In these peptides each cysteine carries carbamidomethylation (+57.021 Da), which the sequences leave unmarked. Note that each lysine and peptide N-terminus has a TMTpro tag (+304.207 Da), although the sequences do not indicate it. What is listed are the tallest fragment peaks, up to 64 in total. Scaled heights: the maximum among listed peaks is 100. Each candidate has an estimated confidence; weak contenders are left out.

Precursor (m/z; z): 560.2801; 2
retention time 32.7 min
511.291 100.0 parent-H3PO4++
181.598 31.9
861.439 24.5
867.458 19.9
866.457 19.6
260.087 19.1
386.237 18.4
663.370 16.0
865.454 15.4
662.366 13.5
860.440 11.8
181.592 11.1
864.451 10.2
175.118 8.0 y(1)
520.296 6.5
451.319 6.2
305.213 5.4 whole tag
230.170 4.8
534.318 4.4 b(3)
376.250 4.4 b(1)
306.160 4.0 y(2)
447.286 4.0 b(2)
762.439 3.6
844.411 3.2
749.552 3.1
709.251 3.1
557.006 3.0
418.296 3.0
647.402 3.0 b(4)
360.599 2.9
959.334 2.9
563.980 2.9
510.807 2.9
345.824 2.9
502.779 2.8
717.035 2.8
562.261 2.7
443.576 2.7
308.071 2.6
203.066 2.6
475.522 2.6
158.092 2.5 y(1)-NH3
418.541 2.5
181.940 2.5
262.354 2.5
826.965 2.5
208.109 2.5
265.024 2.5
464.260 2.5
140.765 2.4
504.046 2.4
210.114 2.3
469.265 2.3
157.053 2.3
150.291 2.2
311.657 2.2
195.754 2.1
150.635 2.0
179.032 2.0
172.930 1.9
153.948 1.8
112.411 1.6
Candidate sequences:
1. AASLS(+79.97)MR: high, 99%
Modified residues: phosphorylation on S5
Intensity explained: 29%
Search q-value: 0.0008
Protein: BCL2/adenovirus E1B 19 kDa protein-interacting protein 3-like (Bnip3l, Q9Z2F7)
Organism: Mus musculus
Observed mass: 1118.546 Da

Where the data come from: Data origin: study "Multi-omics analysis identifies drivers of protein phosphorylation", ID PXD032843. The sample is from Mus musculus. Sample conditions: strain: Collaborative Cross strains (mixed in multiplex); material: heart; treatment: fasted 6 hours; extract: Fe-NTA phosphopeptide enrichment; multiplexed samples: male and female mice of 58 Collaborative Cross strains plus pooled reference. Protein cleavage by trypsin. The experiment used HCD for fragmentation.